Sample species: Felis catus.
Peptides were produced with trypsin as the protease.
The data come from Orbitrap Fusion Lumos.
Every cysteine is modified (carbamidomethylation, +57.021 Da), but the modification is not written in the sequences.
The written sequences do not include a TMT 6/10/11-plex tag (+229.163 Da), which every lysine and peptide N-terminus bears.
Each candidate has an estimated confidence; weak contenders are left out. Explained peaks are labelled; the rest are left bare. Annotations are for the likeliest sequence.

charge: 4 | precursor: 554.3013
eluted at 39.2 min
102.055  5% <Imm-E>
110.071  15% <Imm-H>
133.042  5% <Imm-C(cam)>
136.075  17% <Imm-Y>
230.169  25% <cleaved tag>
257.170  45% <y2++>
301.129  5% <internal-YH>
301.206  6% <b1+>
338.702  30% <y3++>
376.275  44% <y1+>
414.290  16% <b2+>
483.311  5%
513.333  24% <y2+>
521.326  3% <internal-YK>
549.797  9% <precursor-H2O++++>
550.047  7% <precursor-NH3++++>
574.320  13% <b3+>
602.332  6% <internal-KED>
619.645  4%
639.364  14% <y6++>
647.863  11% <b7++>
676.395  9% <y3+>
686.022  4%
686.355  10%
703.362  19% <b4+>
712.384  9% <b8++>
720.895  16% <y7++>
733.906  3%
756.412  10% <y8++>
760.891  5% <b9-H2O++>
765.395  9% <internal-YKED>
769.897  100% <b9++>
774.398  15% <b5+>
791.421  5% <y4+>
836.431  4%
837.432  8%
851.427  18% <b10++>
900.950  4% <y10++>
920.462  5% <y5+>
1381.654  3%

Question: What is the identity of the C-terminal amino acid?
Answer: Lysine, written K.

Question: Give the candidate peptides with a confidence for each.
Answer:
1. AICEAYKEDYHK, probability 99%

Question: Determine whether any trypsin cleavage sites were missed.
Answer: 1, on the C-terminal side of K7.

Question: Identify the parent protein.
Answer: Annexin (ANXA6, A0ABI7Y8N5), residues 539 to 550.

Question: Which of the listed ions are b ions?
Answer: b1, b2, b3, b4, b5, b7, b8, b9 and b10.

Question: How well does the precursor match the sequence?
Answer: Expected m/z 554.3013; deviation +0.1 ppm.